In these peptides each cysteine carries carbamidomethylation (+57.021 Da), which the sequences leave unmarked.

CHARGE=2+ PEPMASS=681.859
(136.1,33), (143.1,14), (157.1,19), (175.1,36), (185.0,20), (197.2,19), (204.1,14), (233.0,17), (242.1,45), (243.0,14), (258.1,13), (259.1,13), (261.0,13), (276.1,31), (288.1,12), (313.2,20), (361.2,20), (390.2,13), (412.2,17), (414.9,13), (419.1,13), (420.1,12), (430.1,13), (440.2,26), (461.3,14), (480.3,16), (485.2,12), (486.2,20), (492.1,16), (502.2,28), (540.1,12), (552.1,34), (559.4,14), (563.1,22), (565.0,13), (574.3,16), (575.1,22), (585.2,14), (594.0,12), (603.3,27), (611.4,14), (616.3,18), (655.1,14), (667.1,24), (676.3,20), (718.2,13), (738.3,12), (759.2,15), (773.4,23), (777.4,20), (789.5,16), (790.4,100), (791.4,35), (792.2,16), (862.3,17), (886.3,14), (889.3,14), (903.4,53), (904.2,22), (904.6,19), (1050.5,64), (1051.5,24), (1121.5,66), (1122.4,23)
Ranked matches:
  AAVAFINNTASQR (0.99)
Modifications: none | Calculated mass: 1361.7052 Da | Matched intensity: 42% | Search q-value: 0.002 | Observed mass: 1361.703 Da | Specificity: one end was not made by the enzyme | Residues whose order the peaks leave open: N8-T9, S11-Q12
Assignments:
(136.1,33) none, (143.1,14) b2, (157.1,19) y1-H2O, (175.1,36) y1, (185.0,20) none, (197.2,19) none, (204.1,14) none, (233.0,17) none, (242.1,45) b3, (243.0,14) none, (258.1,13) none, (259.1,13) none, (261.0,13) none, (276.1,31) none, (288.1,12) none, (313.2,20) b4, (361.2,20) none, (390.2,13) y3, (412.2,17) none, (414.9,13) none, (419.1,13) none, (420.1,12) none, (430.1,13) none, (440.2,26) none, (461.3,14) y4, (480.3,16) none, (485.2,12) none, (486.2,20) none, (492.1,16) none, (502.2,28) none, (540.1,12) none, (552.1,34) none, (559.4,14) none, (563.1,22) none, (565.0,13) none, (574.3,16) none, (575.1,22) none, (585.2,14) none, (594.0,12) none, (603.3,27) none, (611.4,14) none, (616.3,18) none, (655.1,14) none, (667.1,24) none, (676.3,20) y6, (718.2,13) none, (738.3,12) none, (759.2,15) none, (773.4,23) y7-NH3 or a8, (777.4,20) none, (789.5,16) none, (790.4,100) y7, (791.4,35) y7 M+1, (792.2,16) none, (862.3,17) none, (886.3,14) none, (889.3,14) none, (903.4,53) y8, (904.2,22) y8 M+1, (904.6,19) none, (1050.5,64) y9, (1051.5,24) y9 M+1, (1121.5,66) y10, (1122.4,23) y10 M+1

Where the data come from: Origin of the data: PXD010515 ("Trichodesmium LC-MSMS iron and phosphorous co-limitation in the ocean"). The sample was taken from Trichodesmium erythraeum IMS101. The proteins were cleaved with trypsin. Mass spectrometer: Orbitrap Fusion. Fragment masses are of low resolution, good to about 0.5 m/z.